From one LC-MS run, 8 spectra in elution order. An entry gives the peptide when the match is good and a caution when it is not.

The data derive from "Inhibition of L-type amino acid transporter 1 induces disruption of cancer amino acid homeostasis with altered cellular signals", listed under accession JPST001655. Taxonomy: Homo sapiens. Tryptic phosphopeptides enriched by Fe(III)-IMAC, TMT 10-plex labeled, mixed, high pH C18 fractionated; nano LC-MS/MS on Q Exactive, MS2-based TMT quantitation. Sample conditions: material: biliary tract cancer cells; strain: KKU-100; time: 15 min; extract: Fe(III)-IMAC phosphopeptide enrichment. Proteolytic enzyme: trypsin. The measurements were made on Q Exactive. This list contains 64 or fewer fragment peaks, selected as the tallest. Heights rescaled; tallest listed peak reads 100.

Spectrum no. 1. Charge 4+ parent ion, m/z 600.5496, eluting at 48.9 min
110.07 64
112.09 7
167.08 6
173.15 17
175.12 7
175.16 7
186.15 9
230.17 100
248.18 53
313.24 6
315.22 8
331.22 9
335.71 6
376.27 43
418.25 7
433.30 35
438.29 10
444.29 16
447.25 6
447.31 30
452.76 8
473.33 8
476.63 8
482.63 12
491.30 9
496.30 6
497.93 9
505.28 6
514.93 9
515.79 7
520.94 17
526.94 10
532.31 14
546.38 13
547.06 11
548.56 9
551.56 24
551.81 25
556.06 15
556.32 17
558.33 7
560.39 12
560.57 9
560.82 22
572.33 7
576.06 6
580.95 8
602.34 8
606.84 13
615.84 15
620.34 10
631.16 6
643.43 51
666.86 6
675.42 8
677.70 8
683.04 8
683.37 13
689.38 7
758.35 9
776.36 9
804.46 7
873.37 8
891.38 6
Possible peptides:
1. [TMT6plex]-TSSS[Phospho]SDDSK[TMT6plex]RS[Phospho]PLGK[TMT6plex], probability 40%
2. [TMT6plex]-TSSSS[Phospho]DDSK[TMT6plex]RS[Phospho]PLGK[TMT6plex], probability 35%
3. [TMT6plex]-TSSSSDDS[Phospho]K[TMT6plex]RS[Phospho]PLGK[TMT6plex], probability 10%
4. [TMT6plex]-TSSS[Phospho]SDDS[Phospho]K[TMT6plex]RSPLGK[TMT6plex], probability 5%
Positional isomers that this scan does not fully resolve.
Peaks accounted for, assuming the first: 112.09 Imm-R-NH3 | 230.17 tag ion | 331.22 b(1) | 376.27 y(1) | 418.25 b(2) | 433.30 y(2) | 505.28 b(3) | 546.38 y(3) | 576.06 prec-H3PO4++++ | 643.43 y(4) | 776.36 b(6)-H3PO4 | 891.38 b(7)-H3PO4

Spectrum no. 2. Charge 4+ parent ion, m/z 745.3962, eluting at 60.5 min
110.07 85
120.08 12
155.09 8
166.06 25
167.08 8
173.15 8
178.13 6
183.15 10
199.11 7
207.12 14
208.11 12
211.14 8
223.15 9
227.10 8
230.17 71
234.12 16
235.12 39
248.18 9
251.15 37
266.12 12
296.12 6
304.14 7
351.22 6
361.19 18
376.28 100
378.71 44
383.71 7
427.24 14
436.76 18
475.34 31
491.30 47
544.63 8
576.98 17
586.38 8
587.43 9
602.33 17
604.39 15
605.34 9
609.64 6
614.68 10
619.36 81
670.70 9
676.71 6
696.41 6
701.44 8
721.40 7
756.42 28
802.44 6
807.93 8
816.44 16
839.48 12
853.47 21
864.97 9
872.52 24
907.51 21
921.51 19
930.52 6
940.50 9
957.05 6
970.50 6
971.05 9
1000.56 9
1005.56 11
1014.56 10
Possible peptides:
1. [TMT6plex]-K[TMT6plex]SES[Phospho]PFRETEPLVSPHQDK[TMT6plex], probability 80%
2. [TMT6plex]-K[TMT6plex]S[Phospho]ESPFRETEPLVSPHQDK[TMT6plex], probability 20%
Positional isomers that this scan does not fully resolve.
Peaks accounted for, assuming the first: 110.07 Imm-H | 120.08 Imm-F | 183.15 int PL-CO | 199.11 int EP-CO | 207.12 int PH-CO | 211.14 int PL | 227.10 int EP | 230.17 tag ion | 235.12 int PH | 266.12 int HQ | 376.28 y(1) | 378.71 y(4)++ | 427.24 y(5)++ | 436.76 b(4)-H3PO4++ | 491.30 y(2) | 587.43 b(1) | 602.33 y(3)-NH3 | 609.64 b(11)+++ | 619.36 y(3) | 756.42 y(4) | 816.44 b(10)-H3PO4++ | 853.47 y(5) | 864.97 b(11)-H3PO4++ | 872.52 b(4)-H3PO4 | 921.51 b(12)-H3PO4++ | 940.50 y(6) | 970.50 b(4) | 971.05 b(13)-H3PO4++ | 1014.56 b(14)-H3PO4++

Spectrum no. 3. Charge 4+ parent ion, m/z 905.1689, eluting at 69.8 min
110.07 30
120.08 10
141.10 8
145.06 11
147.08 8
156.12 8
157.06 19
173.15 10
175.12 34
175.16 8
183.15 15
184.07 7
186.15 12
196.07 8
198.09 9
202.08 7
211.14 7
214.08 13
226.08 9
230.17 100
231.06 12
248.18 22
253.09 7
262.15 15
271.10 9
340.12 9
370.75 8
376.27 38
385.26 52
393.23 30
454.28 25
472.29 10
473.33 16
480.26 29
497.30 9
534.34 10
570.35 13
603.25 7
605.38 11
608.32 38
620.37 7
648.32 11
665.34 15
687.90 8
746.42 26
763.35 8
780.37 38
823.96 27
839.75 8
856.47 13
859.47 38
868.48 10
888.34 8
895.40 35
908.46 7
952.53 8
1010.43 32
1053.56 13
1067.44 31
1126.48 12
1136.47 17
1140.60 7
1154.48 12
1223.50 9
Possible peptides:
1. [TMT6plex]-YSQGDDDGSSSSGGSSVAGSQSTLFK[TMT6plex]DS[Phospho]PLR, probability 70%
2. [TMT6plex]-YSQGDDDGSSSSGGSSVAGSQS[Phospho]TLFK[TMT6plex]DSPLR, probability 15%
3. [TMT6plex]-YSQGDDDGSSSSGGSSVAGSQST[Phospho]LFK[TMT6plex]DSPLR, probability 10%
Positional isomers that this scan does not fully resolve.
Peaks accounted for, assuming the first: 120.08 Imm-F | 145.06 int GS | 175.12 y(1) | 183.15 int PL-CO | 184.07 int SGG-H2O | 202.08 int SGG | 211.14 int PL | 230.17 tag ion | 231.06 int DD | 385.26 y(3) | 393.23 b(1) | 454.28 y(4)-H3PO4 | 480.26 b(2) | 608.32 b(3) | 648.32 b(4)-NH3 | 665.34 b(4) | 687.90 y(10)-H3PO4++ | 763.35 b(5)-NH3 | 780.37 b(5) | 823.96 y(13)-H3PO4++ | 859.47 y(14)-H3PO4++ | 895.40 b(6) | 908.46 y(14)++ | 952.53 y(16)-H3PO4++ | 1010.43 b(7) | 1067.44 b(8) | 1126.48 a(9) | 1136.47 b(9)-H2O | 1154.48 b(9) | 1223.50 b(10)-H2O

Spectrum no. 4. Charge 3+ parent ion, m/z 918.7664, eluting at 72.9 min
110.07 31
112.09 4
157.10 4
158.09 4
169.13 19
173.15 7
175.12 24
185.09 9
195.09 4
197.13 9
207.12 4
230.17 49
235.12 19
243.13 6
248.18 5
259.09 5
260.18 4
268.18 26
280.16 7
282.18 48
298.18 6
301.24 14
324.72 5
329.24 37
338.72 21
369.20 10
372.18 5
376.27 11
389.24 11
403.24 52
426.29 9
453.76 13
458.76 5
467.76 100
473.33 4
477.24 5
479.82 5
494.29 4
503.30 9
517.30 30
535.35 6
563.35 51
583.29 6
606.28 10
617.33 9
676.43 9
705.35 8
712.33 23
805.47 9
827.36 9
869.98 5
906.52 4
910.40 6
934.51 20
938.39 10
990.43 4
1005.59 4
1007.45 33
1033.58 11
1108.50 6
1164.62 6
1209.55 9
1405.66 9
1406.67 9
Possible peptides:
1. [TMT6plex]-VPHLEEVMSPVTTPT[Phospho]DEDVGHR, probability 85%
PTMs: a TMT 6/10/11-plex tag on the N-terminus and phosphorylation on T15
Theoretical neutral mass: 2753.2935 Da
Residues the ladder does not order: S9-T15, D18-V19, G20-H21
Peaks accounted for: 110.07 Imm-H | 112.09 Imm-R-NH3 | 157.10 int VG | 158.09 y(1)-NH3 | 169.13 int PV-CO | 175.12 y(1) | 185.09 int SP | 195.09 int GH | 197.13 int PV | 207.12 int PH-CO | 230.17 tag ion | 235.12 int PH | 243.13 int LE | 259.09 int EE | 280.16 int PVT-H2O | 282.18 b(3)++ | 298.18 int PVT | 301.24 a(1) | 329.24 b(1) | 338.72 b(4)++ | 369.20 y(3) | 372.18 int LEE | 403.24 b(5)++ | 426.29 b(2) | 458.76 b(6)-H2O++ | 467.76 b(6)++ | 477.24 int PHLE | 517.30 b(7)++ | 535.35 a(3) | 563.35 b(3) | 583.29 y(5) | 606.28 int PHLEE | 617.33 b(9)-H2O++ | 676.43 b(4) | 705.35 int PHLEEV | 712.33 y(6) | 805.47 b(5) | 827.36 y(7) | 906.52 a(6) | 910.40 y(8)-H3PO4 | 934.51 b(6) | 1005.59 a(7) | 1007.45 y(9)-H3PO4 | 1033.58 b(7) | 1108.50 y(10)-H3PO4 | 1164.62 b(8) | 1209.55 y(11)-H3PO4 | 1405.66 y(13)-H3PO4 | 1406.67 y(13)-H3PO4 13C

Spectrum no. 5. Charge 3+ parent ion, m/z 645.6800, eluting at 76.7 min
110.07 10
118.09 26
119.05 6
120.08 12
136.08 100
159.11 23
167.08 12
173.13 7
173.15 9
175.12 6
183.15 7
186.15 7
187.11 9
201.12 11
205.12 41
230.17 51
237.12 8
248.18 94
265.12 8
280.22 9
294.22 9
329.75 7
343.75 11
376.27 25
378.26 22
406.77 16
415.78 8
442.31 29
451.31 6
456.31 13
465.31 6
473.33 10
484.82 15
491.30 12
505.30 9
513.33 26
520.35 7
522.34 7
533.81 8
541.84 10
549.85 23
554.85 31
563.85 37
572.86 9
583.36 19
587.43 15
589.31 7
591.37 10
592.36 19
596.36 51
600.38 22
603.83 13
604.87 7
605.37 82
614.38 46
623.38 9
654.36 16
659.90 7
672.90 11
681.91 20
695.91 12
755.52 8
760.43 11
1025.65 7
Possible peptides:
1. [TMT6plex]-K[TMT6plex]VS[Phospho]GVGGTTYEISV, probability 99%
PTMs: a TMT 6/10/11-plex tag on the N-terminus, a TMT 6/10/11-plex tag on K1 and phosphorylation on S3
Theoretical neutral mass: 1934.0168 Da
Residues the ladder does not order: S3-V5, G7-I12
Peaks accounted for: 118.09 y(1) | 136.08 Imm-Y | 187.11 y(2)-H2O | 205.12 y(2) | 230.17 tag ion | 294.22 b(1)++ | 343.75 b(2)++ | 378.26 b(3)-H3PO4++ | 406.77 b(4)-H3PO4++ | 456.31 b(5)-H3PO4++ | 484.82 b(6)-H3PO4++ | 505.30 b(5)++ | 513.33 b(7)-H3PO4++ | 533.81 b(6)++ | 563.85 b(8)-H3PO4++ | 587.43 b(1) | 603.83 b(8)-H2O++ | 614.38 b(9)-H3PO4++ | 654.36 b(9)-H2O++ | 695.91 b(10)-H3PO4++ | 755.52 b(3)-H3PO4 | 760.43 b(11)-H3PO4++ | 1025.65 b(7)-H3PO4

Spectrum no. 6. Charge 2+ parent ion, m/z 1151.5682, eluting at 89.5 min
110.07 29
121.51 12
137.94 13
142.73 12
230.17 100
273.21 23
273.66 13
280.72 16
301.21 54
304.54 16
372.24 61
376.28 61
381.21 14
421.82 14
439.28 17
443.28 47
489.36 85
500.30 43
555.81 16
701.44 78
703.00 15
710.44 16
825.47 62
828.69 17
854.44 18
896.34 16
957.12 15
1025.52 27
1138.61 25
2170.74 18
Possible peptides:
1. [TMT6plex]-AAAGPLDMS[Phospho]LPST[Phospho]PDIK[TMT6plex], probability 55%
2. [TMT6plex]-AAAGPLDMS[Phospho]LPS[Phospho]TPDIK[TMT6plex], probability 25%
3. [TMT6plex]-AAAGPLDMSLPS[Phospho]T[Phospho]PDIK[TMT6plex], probability 15%
Positional isomers that this scan does not fully resolve.
Peaks accounted for, assuming the first: 230.17 tag ion | 273.21 a(1) | 301.21 b(1) | 372.24 b(2) | 376.28 y(1) | 443.28 b(3) | 489.36 y(2) | 500.30 b(4) | 701.44 y(4) | 710.44 b(6) | 825.47 b(7) | 1025.52 b(9)-H3PO4 | 1138.61 b(10)-H3PO4

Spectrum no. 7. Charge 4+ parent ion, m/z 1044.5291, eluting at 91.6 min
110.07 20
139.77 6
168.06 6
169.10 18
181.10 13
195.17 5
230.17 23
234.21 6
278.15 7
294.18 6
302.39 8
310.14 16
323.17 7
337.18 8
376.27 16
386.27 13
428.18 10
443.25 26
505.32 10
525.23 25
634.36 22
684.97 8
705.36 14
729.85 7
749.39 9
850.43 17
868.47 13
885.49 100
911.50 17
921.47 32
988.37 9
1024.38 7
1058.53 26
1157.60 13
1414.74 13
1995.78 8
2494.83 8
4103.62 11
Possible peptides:
1. [TMT6plex]-RSPLSDPPSQDPTPAAT[Phospho]PETPPVISAVVHATDEEK[TMT6plex], probability 30%
2. [TMT6plex]-RSPLSDPPSQDPTPAATPET[Phospho]PPVISAVVHATDEEK[TMT6plex], probability 30%
3. [TMT6plex]-RSPLSDPPSQDPT[Phospho]PAATPETPPVISAVVHATDEEK[TMT6plex], probability 25%
Positional isomers that this scan does not fully resolve.
Peaks accounted for, assuming the first: 110.07 Imm-H | 169.10 int PA | 230.17 tag ion | 294.18 int PPV | 310.14 int DPP | 376.27 y(1) | 386.27 b(1) | 428.18 int PSQD | 443.25 b(6)++ | 505.32 y(2) | 525.23 int PPSQD | 634.36 y(3) | 705.36 b(11)++ | 749.39 y(4) | 850.43 y(5) | 868.47 b(6)-NH3 | 885.49 b(6) | 921.47 y(6) | 1058.53 y(7) | 1157.60 y(8) | 1414.74 y(11)

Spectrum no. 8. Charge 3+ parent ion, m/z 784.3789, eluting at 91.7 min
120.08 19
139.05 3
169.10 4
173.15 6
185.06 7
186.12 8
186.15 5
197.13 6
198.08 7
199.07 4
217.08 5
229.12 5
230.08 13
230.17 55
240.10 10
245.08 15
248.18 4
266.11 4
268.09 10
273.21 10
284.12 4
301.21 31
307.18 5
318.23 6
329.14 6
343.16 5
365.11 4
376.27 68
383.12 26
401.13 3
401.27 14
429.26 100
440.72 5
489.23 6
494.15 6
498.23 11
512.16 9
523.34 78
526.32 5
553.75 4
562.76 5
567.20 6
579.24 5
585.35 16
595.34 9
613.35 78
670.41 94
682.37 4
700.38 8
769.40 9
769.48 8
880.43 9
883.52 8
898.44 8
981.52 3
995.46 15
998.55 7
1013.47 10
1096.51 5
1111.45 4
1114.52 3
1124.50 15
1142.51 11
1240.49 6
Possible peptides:
1. [TMT6plex]-AQPSSS[Phospho]EDELDNVFFK[TMT6plex], probability 95%
PTMs: a TMT 6/10/11-plex tag on the N-terminus, phosphorylation on S6 and a TMT 6/10/11-plex tag on K16
Theoretical neutral mass: 2350.1136 Da
Residues the ladder does not order: S6-D8
Peaks accounted for: 120.08 Imm-F | 217.08 int ED-CO | 229.12 int LD | 230.08 int DN | 230.17 tag ion | 245.08 int ED | 273.21 a(1) | 301.21 b(1) | 329.14 int DNV | 343.16 int LDN | 376.27 y(1) | 401.27 a(2) | 429.26 b(2) | 523.34 y(2) | 526.32 b(3) | 585.35 a(4) | 595.34 b(4)-H2O | 613.35 b(4) | 670.41 y(3) | 682.37 b(5)-H2O | 700.38 b(5) | 769.40 b(6)-H3PO4 | 769.48 y(4) | 883.52 y(5) | 898.44 b(7)-H3PO4 | 981.52 y(6)-NH3 | 998.55 y(6) | 1013.47 b(8)-H3PO4 | 1111.45 b(8) | 1142.51 b(9)-H3PO4 | 1240.49 b(9)